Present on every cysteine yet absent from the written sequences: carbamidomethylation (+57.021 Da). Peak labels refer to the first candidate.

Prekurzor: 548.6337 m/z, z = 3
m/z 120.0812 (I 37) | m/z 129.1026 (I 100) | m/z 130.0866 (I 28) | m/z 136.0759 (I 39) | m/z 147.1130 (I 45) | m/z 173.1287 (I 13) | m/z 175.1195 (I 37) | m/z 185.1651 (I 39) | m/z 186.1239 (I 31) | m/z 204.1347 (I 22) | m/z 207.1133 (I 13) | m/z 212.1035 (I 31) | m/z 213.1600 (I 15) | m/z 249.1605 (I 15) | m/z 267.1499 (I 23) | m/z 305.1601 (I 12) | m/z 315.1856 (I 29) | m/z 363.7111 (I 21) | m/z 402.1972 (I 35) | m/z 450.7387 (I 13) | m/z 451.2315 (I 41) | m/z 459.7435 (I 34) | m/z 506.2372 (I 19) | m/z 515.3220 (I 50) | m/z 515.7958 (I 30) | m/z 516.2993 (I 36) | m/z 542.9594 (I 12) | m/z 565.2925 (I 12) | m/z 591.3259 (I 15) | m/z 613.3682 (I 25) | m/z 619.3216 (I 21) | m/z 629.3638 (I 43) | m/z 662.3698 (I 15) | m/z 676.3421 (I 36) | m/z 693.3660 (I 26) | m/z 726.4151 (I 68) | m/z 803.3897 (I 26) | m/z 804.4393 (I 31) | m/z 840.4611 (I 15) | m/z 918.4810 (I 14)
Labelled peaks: 147.1130 [y1], 515.3220 [y5], 629.3638 [y6], 315.1856 [y6(2+)], 726.4151 [y7], 363.7111 [y7(2+)], 840.4611 [y8], 506.2372 [b4], 619.3216 [b5], 676.3421 [b6], 804.4393 [b7], 918.4810 [b8], 459.7435 [b8(2+)], 565.2925 [b10(2+)], 129.1026 [y1-H2O], 130.0866 [y1-NH3], 249.1605 [y5-H2O(2+)], 450.7387 [b8-H2O(2+)], 451.2315 [b8-NH3(2+)], 591.3259 [a5], 542.9594 [parent-NH3(3+)], 186.1239 [int. GK], 212.1035 [int. NP], 120.0812 [imm. F]
Proposed sequence: RDFSIGKNPNPASIK, probability 99%
Mods: none
Formula: C72H118N22O22
Calculated mass: 1642.8791 Da
Intensity explained: 65%
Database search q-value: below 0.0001
Species: Ectocarpus siliculosus
Precursor neutral mass: 1642.879 Da

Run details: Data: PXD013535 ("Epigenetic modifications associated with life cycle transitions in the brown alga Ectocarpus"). The sample analysed here came from Ectocarpus siliculosus. Recorded for this sample: strain: Ec32; material: histones from isolated nuclei; extract: acid-extracted histones, SDS-PAGE gel band, protease digest. Digestion: trypsin. How were the spectra acquired? On Q Exactive HF-X, using HCD.